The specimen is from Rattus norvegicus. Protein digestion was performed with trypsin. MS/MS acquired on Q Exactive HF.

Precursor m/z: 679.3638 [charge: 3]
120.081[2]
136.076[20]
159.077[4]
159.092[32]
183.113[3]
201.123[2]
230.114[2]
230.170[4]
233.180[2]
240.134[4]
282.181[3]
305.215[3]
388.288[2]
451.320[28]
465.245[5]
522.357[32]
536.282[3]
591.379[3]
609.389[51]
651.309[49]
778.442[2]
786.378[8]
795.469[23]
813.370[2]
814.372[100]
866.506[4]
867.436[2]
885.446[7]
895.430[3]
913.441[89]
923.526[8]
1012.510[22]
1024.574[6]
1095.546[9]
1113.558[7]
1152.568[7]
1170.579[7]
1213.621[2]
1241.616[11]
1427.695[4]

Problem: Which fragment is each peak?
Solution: 451.320 (y1); 522.357 (y2); 609.389 (y3); 795.469 (y4); 866.506 (y5); 923.526 (y6); 1024.574 (y7); 465.245 (b1); 536.282 (b2); 651.309 (b3); 814.372 (b4); 913.441 (b5); 1012.510 (b6); 1113.558 (b7); 1170.579 (b8); 1241.616 (b9); 1427.695 (b10); 591.379 (y3-H2O); 778.442 (y4-NH3); 895.430 (b5-H2O); 1095.546 (b7-H2O); 1152.568 (b8-H2O); 786.378 (a4); 885.446 (a5); 1213.621 (a9); 159.077 (int(TG)); 183.113 (int(VT-H2O)); 201.123 (int(VT)); 230.114 (int(TGA)); 136.076 (Y immonium); 159.092 (W immonium); 305.215 (cleaved tag)

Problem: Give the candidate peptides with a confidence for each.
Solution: [TMTpro]-C[Carbamidomethyl]ADYVVTGAWSAK[TMTpro]
Confidence in the match: 99%

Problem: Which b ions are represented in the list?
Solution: b1, b2, b3, b4, b5, b6, b7, b8, b9 and b10.